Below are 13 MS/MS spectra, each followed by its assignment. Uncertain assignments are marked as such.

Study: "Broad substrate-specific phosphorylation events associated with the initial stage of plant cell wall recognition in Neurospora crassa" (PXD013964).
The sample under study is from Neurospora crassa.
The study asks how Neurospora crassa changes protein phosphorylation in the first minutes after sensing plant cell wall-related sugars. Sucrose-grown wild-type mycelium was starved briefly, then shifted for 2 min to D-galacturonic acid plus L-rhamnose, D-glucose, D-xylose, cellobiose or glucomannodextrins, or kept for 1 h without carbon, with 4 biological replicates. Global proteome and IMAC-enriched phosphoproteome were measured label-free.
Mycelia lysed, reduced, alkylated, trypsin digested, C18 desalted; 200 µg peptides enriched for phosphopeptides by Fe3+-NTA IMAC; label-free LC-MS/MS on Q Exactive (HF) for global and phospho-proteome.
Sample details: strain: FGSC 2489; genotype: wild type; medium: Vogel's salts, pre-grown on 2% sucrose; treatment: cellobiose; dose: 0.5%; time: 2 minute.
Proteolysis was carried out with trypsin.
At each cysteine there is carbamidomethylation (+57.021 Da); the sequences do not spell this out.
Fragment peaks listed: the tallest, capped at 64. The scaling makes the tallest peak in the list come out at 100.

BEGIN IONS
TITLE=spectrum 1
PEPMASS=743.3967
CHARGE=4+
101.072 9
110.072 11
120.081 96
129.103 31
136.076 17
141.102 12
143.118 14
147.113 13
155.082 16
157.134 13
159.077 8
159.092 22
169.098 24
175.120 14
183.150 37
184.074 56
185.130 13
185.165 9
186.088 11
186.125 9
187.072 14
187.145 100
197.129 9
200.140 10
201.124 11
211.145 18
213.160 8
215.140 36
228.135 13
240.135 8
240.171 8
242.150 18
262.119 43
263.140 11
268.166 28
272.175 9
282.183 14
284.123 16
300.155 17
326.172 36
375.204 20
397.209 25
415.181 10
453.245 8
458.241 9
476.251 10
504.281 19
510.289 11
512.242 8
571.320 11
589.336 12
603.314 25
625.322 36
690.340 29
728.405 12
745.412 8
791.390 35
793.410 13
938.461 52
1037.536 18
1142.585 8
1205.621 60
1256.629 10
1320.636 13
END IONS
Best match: TIFNLVGPLANPLDALDPAVFTGEGGKDK with an M+1 precursor (prob. 85%)
Neutral mass: 2969.558 Da (M+1 peak)
Labelled peaks:
y1	147.113
y5	504.281
y7	690.340
y8	791.390
y9	938.461
y10	1037.536
y12	1205.621
y12++	603.314
y13	1320.636
b2	215.140
b4	476.251
b5	589.336
y1-H2O	129.103
b2-H2O	197.129
b4-H2O	458.241
b5-H2O	571.320
b7-NH3	728.405
a2	187.145
internal-PA-CO	141.102
internal-GP	155.082
internal-LA-CO	157.134
internal-TG	159.077
internal-PA	169.098
internal-PL-CO	183.150
internal-LA	185.130
internal-LV-CO	185.165
internal-AN	186.088
internal-GK	186.125
internal-DA	187.072
internal-NL-CO	200.140
internal-PL	211.145
internal-LV	213.160
internal-NL	228.135
internal-FN	262.119
internal-GPL	268.166
internal-PLA	282.183
internal-DPA	284.123
internal-LDA	300.155
internal-PLD	326.172
internal-IFN	375.204
internal-PLDA	397.209
internal-DALD	415.181
internal-PLDALD	625.322
imm F	120.081

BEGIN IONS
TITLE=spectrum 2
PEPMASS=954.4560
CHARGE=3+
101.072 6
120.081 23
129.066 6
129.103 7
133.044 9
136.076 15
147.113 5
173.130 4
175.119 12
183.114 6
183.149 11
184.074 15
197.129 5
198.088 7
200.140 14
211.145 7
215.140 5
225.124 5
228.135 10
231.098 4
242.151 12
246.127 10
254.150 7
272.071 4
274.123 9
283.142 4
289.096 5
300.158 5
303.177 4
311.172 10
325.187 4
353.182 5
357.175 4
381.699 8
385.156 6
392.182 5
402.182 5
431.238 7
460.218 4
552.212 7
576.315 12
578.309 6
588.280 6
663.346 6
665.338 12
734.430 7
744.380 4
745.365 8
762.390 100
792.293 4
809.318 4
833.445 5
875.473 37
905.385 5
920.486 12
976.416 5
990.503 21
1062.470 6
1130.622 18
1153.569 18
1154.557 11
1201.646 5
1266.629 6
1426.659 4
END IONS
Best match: NLGNSCYLASILQ(+0.98)CLYDLPSFQQR (prob. 45%) / NLGNSCYLASILQCLYDLPSFQQR with an M+1 precursor (prob. 40%)
A deamidated peptide is hard to tell from a heavier isotope of the unmodified one.
Neutral mass: 2860.346 Da
Labelled peaks for the first candidate:
y1	175.119
y2	303.177
y3	431.238
y4	578.309
y5	665.338
y6	762.390
y6++	381.699
y7	875.473
y8	990.503
y9	1153.569
y11	1426.659
b2	228.135
b7	809.318
y6-H2O	744.380
y6-NH3	745.365
b7-NH3	792.293
b8-NH3	905.385
b9-NH3	976.416
b10-H2O	1062.470
a2	200.140
internal-LP-CO	183.149
internal-LP	211.145
internal-CL-CO	246.127
internal-CL	274.123
internal-LYD	392.182
internal-PSFQ	460.218
internal-CLYD	552.212
internal-PSFQQ	588.280
imm Q	101.072
imm F	120.081
imm C(cam)	133.044
imm Y	136.076

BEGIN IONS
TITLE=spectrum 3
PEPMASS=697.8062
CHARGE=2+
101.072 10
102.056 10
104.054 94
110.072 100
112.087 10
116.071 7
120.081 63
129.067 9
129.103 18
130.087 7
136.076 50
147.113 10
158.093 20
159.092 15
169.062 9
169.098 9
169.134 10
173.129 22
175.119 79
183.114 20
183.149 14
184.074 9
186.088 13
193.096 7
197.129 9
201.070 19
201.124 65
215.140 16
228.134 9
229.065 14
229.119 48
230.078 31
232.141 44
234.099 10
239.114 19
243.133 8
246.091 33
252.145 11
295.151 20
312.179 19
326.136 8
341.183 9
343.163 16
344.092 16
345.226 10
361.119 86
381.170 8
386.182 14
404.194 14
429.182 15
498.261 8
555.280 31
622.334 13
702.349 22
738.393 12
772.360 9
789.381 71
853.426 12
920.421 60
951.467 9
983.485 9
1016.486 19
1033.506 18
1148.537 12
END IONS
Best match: MNDLMSFGWHR with an M+1 precursor (prob. 99%)
Neutral mass: 1393.598 Da (M+1 peak)
Labelled peaks:
y1	175.119
y2	312.179
y3	498.261
y4	555.280
y5	702.349
y6	789.381
y7	920.421
y8	1033.506
y9	1148.537
b2	246.091
b3	361.119
y1-NH3	158.093
y2-NH3	295.151
y5-NH3++	343.163
y6-NH3	772.360
y8-NH3	1016.486
b2-NH3	229.065
b3-NH3	344.092
internal-DL-CO	201.124
internal-DL	229.119
internal-ND	230.078
internal-GWH	381.170
imm M	104.054
imm H	110.072
imm R-NH3	112.087
imm F	120.081
imm W	159.092

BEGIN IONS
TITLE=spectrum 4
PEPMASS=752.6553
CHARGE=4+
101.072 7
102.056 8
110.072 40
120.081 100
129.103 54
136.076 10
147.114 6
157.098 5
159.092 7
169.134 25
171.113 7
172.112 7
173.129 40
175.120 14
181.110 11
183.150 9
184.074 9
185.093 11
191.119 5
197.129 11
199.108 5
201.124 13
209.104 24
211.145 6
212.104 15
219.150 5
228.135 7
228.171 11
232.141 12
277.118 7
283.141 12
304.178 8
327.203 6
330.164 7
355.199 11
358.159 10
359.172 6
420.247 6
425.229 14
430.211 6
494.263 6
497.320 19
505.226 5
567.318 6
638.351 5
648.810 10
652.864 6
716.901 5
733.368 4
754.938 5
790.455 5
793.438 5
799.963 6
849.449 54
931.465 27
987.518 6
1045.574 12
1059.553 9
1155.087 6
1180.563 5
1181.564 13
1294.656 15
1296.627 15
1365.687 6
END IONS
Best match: KVPVGTKPLMVFAGTAFESPVPNAFTTAK with an M+2 precursor (prob. 90%)
Neutral mass: 3006.592 Da (M+2 peak)
Labelled peaks:
y1	147.114
y4	420.247
y5	567.318
y6	638.351
y8	849.449
y8++	425.229
y10	1045.574
b2	228.171
y1-H2O	129.103
y2-NH3	201.124
b2-NH3	211.145
b15-H2O++	754.938
b16-H2O++	790.455
internal-PNA	283.141
internal-TKP	327.203
internal-PVGT	355.199
internal-PNAF	430.211
imm E	102.056
imm F	120.081

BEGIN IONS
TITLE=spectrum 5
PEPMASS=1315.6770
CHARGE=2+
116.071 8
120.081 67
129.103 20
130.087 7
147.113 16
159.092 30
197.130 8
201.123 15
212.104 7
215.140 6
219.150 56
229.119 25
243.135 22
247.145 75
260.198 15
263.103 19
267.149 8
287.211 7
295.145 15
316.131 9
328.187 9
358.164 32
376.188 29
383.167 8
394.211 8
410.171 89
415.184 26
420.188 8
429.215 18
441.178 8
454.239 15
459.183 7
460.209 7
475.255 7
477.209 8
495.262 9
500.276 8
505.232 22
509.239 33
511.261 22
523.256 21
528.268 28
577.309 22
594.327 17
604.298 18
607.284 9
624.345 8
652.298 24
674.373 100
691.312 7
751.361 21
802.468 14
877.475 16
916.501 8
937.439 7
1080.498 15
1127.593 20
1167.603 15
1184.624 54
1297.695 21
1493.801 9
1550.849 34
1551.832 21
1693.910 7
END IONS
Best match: VFFDLEWE(+14.02)GPVLGPNNKPTSEIK (prob. 90%)
Neutral mass: 2629.339 Da
Labelled peaks:
y1	147.113
y2	260.198
y5	577.309
y6	674.373
y7	802.468
y8	916.501
y10	1127.593
y11	1184.624
y12	1297.695
y15	1550.849
y16	1693.910
b2	247.145
b3	394.211
b4	509.239
b6	751.361
b7	937.439
b8	1080.498
y1-H2O	129.103
y1-NH3	130.087
y11-NH3	1167.603
a2	219.150
internal-PV	197.130
internal-DL-CO	201.123
internal-PN	212.104
internal-LE-CO	215.140
internal-DL	229.119
internal-LE	243.135
internal-FD	263.103
internal-FF-CO	267.149
internal-FF	295.145
internal-EW	316.131
internal-FDL	376.188
internal-GPNN	383.167
internal-FFD	410.171
internal-PTSE	415.184
internal-LEW	429.215
internal-EWE(+14.02)-H2O	441.178
internal-PNNK	454.239
internal-EWE(+14.02)	459.183
internal-FFDL	523.256
internal-PTSEI	528.268
imm F	120.081
imm W	159.092

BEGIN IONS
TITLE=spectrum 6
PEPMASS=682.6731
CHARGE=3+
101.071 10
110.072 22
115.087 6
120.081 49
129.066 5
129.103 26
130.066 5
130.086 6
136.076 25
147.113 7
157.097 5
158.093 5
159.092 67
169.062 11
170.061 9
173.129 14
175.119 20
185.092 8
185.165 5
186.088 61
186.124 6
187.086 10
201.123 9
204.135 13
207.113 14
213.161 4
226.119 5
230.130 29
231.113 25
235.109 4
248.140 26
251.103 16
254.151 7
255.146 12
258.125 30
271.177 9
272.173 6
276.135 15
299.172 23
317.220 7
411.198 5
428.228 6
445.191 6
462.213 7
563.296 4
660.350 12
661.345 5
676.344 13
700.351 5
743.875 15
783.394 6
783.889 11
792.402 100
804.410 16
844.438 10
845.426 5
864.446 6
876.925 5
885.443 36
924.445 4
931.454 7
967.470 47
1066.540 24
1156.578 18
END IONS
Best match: QFWPSSRPQSPSPSGFPR with an M+1 precursor (prob. 99%)
Neutral mass: 2044.997 Da (M+1 peak)
Labelled peaks:
y1	175.119
y2	272.173
y5	563.296
y6	660.350
y8	844.438
y9	931.454
y11	1156.578
y13++	700.351
y14++	743.875
y15++	792.402
y16++	885.443
b2	276.135
b3	462.213
y1-NH3	158.093
y2-NH3	255.146
y15-H2O++	783.394
y15-NH3++	783.889
y16-NH3++	876.925
b2-H2O	258.125
b3-NH3	445.191
a1	101.071
a2	248.140
p-H2O+++	676.344
internal-PS-CO	157.097
internal-PS	185.092
internal-PQ	226.119
internal-PSSR	428.228
imm F	120.081
imm W	159.092

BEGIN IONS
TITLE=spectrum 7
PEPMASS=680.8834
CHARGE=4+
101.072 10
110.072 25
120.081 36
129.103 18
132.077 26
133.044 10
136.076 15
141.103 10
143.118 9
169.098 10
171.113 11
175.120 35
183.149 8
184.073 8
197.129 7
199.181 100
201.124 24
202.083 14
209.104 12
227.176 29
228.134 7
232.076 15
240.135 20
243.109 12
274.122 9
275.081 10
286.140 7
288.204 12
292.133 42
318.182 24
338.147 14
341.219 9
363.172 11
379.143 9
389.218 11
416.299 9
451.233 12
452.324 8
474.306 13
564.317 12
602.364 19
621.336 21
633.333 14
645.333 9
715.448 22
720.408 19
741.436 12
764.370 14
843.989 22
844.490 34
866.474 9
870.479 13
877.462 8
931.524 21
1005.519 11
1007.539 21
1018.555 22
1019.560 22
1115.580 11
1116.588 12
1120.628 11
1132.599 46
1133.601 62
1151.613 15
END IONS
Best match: AHELIGVNQAPAALTLLHEHITSKR with an M+1 precursor (prob. 95%)
Neutral mass: 2719.504 Da (M+1 peak)
Labelled peaks:
y1	175.120
y6	741.436
y7	870.479
y8	1007.539
y9	1120.628
y15++	843.989
b2	209.104
b3	338.147
b4	451.233
b5	564.317
b6	621.336
b7	720.408
imm Q	101.072
imm H	110.072
y15++ M+1	844.490

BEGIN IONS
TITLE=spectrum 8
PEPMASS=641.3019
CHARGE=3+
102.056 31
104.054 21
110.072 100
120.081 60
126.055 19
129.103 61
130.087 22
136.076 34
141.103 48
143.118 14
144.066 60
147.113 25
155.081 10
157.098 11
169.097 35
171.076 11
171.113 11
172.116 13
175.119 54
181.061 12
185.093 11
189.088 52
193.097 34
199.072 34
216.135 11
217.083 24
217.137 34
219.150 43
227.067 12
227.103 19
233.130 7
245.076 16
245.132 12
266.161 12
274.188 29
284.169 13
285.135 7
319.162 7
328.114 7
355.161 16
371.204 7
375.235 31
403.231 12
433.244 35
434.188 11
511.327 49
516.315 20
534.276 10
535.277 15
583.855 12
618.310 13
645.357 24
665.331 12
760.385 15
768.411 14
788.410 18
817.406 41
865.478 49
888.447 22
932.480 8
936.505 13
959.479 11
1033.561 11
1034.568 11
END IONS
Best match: MLSKEDEEAAGDEIEVR with an M+1 precursor (prob. 99%)
Neutral mass: 1920.884 Da (M+1 peak)
Labelled peaks:
y1	175.119
y2	274.188
y3	403.231
y4	516.315
y5	645.357
y6	760.385
y7	817.406
y8	888.447
y9	959.479
b2	245.132
a2	217.137
imm E	102.056
imm M	104.054

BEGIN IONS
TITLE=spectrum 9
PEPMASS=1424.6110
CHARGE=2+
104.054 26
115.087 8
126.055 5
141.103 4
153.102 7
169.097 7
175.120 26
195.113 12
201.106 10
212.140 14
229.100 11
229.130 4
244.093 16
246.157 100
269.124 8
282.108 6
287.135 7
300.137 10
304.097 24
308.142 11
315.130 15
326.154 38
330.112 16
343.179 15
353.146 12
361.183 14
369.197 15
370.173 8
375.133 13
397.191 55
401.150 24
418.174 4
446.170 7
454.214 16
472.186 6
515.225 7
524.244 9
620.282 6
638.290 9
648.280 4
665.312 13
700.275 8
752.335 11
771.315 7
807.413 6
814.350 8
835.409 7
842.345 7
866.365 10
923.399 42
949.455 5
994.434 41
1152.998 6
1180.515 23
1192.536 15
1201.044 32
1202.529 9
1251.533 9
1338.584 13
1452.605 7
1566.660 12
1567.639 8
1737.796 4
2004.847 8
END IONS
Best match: MGDAAPPMAGPN(+0.98)GLNNSAWAGNNNYDAR with an M+1 precursor (prob. 70%) / MGDAAPPMAGPNGLNNSAWAGNNNYDAR with an M+2 precursor (prob. 15%)
A deamidated peptide is hard to tell from a heavier isotope of the unmodified one.
Neutral mass: 2847.207 Da (M+1 peak)
Labelled peaks for the first candidate:
y1	175.120
y2	246.157
y3	361.183
y4	524.244
y5	638.290
y6	752.335
y7	866.365
y8	923.399
y9	994.434
y10	1180.515
y11	1251.533
y12	1338.584
y13	1452.605
y14	1566.660
y22++	1152.998
b3	304.097
b4	375.133
b5	446.170
b8	771.315
b9	842.345
y2-NH3	229.130
y3-H2O	343.179
y5-H2O	620.282
y23-H2O++	1192.536
a5	418.174
internal-AP-CO	141.103
internal-AP	169.097
internal-PP	195.113
internal-PM-CO	201.106
internal-PM	229.100
internal-GDA	244.093
internal-PMA	300.137
internal-GDAA	315.130
internal-PPM	326.154
internal-APPM	397.191
internal-PPMAG	454.214
imm M	104.054

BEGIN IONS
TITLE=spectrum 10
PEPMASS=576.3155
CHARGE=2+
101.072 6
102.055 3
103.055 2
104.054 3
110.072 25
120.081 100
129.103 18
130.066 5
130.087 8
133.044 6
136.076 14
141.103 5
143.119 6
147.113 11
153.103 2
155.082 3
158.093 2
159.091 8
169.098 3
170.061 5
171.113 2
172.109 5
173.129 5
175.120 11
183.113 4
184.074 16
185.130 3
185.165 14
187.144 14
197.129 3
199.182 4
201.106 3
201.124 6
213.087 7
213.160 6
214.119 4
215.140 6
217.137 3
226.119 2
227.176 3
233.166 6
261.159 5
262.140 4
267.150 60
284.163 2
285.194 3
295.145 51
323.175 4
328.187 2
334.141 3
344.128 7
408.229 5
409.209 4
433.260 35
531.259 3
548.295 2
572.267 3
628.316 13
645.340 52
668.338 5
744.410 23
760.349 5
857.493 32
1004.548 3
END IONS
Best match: none found
Neutral mass: 1150.616 Da

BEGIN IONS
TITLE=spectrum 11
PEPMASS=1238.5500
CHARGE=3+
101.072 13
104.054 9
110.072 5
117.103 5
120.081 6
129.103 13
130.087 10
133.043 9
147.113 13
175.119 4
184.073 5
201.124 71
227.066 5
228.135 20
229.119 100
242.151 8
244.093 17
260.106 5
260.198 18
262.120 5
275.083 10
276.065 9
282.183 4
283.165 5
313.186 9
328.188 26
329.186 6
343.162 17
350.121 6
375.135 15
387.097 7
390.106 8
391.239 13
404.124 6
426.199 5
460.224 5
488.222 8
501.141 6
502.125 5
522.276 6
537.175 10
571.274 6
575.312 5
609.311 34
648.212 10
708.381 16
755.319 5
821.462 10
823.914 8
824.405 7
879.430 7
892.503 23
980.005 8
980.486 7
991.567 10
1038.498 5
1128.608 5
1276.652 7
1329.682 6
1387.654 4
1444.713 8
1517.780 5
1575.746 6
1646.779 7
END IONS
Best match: DLVQDCN(+0.98)FDCNDSGIALQAMDNSHVALVSMMLK with an M+1 precursor (prob. 30%) / DLVQDCNFDCN(+0.98)DSGIALQAMDNSHVALVSMMLK with an M+1 precursor (prob. 30%) / DLVQDCNFDCNDSGIALQ(+0.98)AMDNSHVALVSMMLK with an M+1 precursor (prob. 15%) / DLVQDCNFDCNDSGIALQAMDNSHVALVSMMLK with an M+2 precursor (prob. 15%)
A deamidated peptide is hard to tell from a heavier isotope of the unmodified one.
Neutral mass: 3712.628 Da (M+1 peak)
Labelled peaks for the first candidate:
y1	147.113
y2	260.198
y3	391.239
y4	522.276
y5	609.311
y6	708.381
y7	821.462
y8	892.503
y9	991.567
y13	1444.713
y15++	823.914
y18++	980.005
b2	229.119
b3	328.188
b5	571.274
y1-H2O	129.103
y1-NH3	130.087
y16-NH3++	879.430
a2	201.124
internal-VQ	228.135
internal-LQ	242.151
internal-QD	244.093
internal-CN	275.083
internal-DC	276.065
internal-ALQ	313.186
internal-VQD	343.162
internal-SMM	350.121
internal-DCN	390.106
internal-QDC	404.124
internal-FDCN	537.175
imm Q	101.072
imm M	104.054
imm H	110.072
imm F	120.081
imm C(cam)	133.043

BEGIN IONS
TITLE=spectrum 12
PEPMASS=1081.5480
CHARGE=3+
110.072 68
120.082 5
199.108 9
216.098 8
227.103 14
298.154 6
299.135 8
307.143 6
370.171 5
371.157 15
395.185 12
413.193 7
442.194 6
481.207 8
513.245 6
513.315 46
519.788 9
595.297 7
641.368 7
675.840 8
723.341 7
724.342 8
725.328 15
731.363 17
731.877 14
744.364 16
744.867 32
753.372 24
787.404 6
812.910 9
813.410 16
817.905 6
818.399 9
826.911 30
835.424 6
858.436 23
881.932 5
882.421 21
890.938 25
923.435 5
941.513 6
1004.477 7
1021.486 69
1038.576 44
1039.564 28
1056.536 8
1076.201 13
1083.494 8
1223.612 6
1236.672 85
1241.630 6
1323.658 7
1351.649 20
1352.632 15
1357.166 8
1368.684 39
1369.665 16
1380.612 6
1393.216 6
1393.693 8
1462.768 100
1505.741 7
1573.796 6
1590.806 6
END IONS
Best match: QSTAAAATRPTPSQHFQPEPTPSNVQPLAGR (prob. 90%)
Neutral mass: 3241.622 Da
Specificity: one end was not made by the enzyme
Labelled peaks:
y5	513.315
y6	641.368
y9	941.513
y10	1038.576
y10++	519.788
y12	1236.672
y14	1462.768
y14++	731.877
y15	1590.806
b2	216.098
b9	858.436
b11	1056.536
b14	1368.684
b15	1505.741
b15++	753.372
b16++	826.911
b17++	890.938
y15-NH3	1573.796
y15-NH3++	787.404
b3-H2O	299.135
b4-H2O	370.171
b4-NH3	371.157
b5-NH3	442.194
b13-NH3	1223.612
b14-NH3	1351.649
b14-H2O++	675.840
b15-H2O++	744.364
b15-NH3++	744.867
b16-H2O++	817.905
b16-NH3++	818.399
b17-H2O++	881.932
b17-NH3++	882.421
b26-NH3++	1357.166
internal-PT	199.108
internal-PE	227.103
internal-QHF	413.193
imm H	110.072
imm F	120.082

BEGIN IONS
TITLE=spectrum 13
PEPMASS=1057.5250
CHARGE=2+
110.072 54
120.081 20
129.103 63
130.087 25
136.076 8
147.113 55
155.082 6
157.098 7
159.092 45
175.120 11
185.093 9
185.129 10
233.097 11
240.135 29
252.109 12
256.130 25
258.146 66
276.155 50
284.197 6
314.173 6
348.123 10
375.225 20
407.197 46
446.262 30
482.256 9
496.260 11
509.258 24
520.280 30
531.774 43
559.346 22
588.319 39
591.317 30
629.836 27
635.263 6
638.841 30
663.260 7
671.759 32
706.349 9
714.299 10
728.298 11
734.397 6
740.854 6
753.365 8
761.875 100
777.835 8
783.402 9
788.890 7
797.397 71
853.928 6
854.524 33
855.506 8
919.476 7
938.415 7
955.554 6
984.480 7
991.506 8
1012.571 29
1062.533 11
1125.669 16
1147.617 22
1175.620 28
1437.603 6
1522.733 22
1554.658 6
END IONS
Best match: HNTRPGSLQAITMDALMEK with an M+1 precursor (prob. 99%)
Neutral mass: 2113.035 Da (M+1 peak)
Labelled peaks:
y1	147.113
y2	276.155
y3	407.197
y4	520.280
y5	591.317
y6	706.349
b2	252.109
b4	509.258
b9	991.506
b9++	496.260
b10	1062.533
b10++	531.774
b11	1175.620
b11++	588.319
b12++	638.841
b14	1522.733
b14++	761.875
b15++	797.397
b16++	853.928
y1-H2O	129.103
y1-NH3	130.087
y2-H2O	258.146
b12-H2O++	629.836
b14-NH3++	753.365
b15-NH3++	788.890
internal-PG	155.082
internal-AI	185.129
internal-TM	233.097
internal-TMD	348.123
imm H	110.072